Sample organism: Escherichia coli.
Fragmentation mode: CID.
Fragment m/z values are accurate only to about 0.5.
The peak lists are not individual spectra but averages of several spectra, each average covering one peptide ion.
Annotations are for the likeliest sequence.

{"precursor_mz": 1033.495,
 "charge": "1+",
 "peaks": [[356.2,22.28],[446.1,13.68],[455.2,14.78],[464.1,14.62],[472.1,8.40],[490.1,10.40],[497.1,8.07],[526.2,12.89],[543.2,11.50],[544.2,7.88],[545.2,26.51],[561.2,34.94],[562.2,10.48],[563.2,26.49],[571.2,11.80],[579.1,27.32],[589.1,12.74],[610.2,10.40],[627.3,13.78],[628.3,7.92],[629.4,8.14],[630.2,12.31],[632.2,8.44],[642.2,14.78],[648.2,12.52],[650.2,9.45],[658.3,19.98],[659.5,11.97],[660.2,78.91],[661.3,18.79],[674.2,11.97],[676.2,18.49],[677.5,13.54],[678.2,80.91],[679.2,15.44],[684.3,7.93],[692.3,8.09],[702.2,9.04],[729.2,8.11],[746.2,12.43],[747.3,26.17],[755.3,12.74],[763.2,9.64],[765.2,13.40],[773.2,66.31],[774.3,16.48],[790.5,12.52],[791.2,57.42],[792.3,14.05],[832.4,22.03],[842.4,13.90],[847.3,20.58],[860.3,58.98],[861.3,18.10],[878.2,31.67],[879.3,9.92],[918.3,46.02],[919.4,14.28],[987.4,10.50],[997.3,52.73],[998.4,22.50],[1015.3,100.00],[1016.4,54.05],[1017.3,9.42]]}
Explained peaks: 455.2 -> y4, 490.1 -> b5-H2O, 526.2 -> y5, 561.2 -> b6-H2O, 562.2 -> b6-H2O isotope, 579.1 -> b6, 627.3 -> y6, 650.2 -> a7, 660.2 -> b7-H2O, 661.3 -> b7-H2O isotope, 678.2 -> b7, 679.2 -> b7 isotope, 773.2 -> b8-H2O, 774.3 -> b8-H2O isotope, 791.2 -> b8, 792.3 -> b8 isotope, 847.3 -> y8, 860.3 -> b9-H2O, 861.3 -> b9-H2O isotope, 878.2 -> b9, 879.3 -> b9 isotope, 918.3 -> y9, 919.4 -> y9 isotope, 1015.3 -> prec-H2O
Best candidate: DAGYTAVISH, 0.99
PTMs: none